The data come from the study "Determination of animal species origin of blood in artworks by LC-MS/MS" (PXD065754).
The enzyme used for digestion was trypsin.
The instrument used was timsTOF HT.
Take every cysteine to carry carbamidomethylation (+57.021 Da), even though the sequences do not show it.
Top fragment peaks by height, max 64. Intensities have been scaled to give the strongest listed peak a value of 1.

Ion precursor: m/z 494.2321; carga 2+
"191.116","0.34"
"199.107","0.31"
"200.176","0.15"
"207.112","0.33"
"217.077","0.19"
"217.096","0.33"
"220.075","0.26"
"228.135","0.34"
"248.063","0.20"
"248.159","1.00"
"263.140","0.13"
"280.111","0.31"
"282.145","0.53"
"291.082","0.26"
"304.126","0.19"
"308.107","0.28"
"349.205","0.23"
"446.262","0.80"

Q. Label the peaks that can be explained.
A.
- int. PT, 199.107
- y2, 248.159
- a2, 280.111
- b2, 308.107
- y3, 349.205
- y4, 446.262

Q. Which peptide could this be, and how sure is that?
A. FCSFPTTK
Posterior probability: 0.98
Other candidates: n/a

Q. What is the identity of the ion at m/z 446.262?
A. m/z 446.262 is y4: the last 4 residues (PTTK), charge 1+.